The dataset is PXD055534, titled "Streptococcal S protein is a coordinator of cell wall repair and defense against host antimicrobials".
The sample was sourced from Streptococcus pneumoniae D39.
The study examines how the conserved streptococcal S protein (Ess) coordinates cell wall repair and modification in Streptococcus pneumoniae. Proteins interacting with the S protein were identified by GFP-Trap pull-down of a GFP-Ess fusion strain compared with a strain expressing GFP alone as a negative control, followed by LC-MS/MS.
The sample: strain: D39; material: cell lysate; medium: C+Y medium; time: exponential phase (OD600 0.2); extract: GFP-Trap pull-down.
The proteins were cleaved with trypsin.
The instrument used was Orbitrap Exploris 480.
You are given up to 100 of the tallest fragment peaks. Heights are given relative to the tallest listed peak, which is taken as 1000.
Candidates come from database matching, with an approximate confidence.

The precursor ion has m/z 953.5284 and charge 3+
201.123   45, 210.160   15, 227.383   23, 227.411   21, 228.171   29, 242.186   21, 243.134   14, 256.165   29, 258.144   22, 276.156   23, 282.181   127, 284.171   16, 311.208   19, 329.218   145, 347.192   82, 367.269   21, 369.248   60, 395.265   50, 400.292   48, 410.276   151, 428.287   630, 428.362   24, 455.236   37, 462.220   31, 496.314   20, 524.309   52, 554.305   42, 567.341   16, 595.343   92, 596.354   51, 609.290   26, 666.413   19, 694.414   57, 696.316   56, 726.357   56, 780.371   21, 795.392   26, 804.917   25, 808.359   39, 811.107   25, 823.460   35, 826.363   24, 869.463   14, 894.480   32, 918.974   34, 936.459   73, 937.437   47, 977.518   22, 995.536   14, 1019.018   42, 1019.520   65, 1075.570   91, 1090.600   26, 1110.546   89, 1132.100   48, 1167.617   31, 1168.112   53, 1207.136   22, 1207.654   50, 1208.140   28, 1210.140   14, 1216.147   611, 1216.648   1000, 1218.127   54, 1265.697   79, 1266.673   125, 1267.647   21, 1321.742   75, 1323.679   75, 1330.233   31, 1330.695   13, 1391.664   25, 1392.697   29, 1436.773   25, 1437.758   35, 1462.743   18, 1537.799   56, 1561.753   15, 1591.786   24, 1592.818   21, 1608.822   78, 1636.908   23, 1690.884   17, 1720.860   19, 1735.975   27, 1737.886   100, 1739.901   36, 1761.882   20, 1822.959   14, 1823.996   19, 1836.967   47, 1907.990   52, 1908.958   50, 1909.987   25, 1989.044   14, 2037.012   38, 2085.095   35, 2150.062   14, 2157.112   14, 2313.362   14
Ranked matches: {"SLKVPAILEAVEATLGRPAFVSFDAEK": "very strong, 99%"}
Mods: none
Molecular formula: C131H212N32O39
Monoisotopic mass: 2857.5589 Da
Mass error: +1.5 ppm
Matched intensity: 74%
Bonds covered: 22 of 26
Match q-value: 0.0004
From protein: Small ribosomal subunit protein uS4 (rpsD, Q04MZ3)
Taxon: Streptococcus pneumoniae
Residues the ladder does not order: S1-L2, P18-F20, E26-K27
Fragment ions:
b2+	201.123
KV internal	228.171
LK internal	242.186
LE internal	243.134
y2-H2O+	258.144
y2+	276.156
PAI internal	282.181
b3-H2O+	311.208
b3+	329.218
y3+	347.192
PAIL internal	395.265
a4+	400.292
b4-H2O+	410.276
b4+	428.287
y4+	462.220
PAILE internal	524.309
PAILEA internal	595.343
y5+	609.290
y6+	696.316
y7+	795.392
y15++	804.917
y17++	918.974
y19++	1019.018
y19++ iso1	1019.520
y20++	1075.570
y10+	1110.546
y21++	1132.100
y22++	1167.617
y22++ iso1	1168.112
y23-H2O++	1207.136
y23-NH3++	1207.654
y23++	1216.147
y23++ iso1	1216.648
y24++	1265.697
y11+	1266.673
y12+	1323.679
y13+	1436.773
y14+	1537.799
y15-NH3+	1591.786
y15+	1608.822
y16-NH3+	1720.860
y16+	1737.886
y17+	1836.967
y18+	1907.990
y19+	2037.012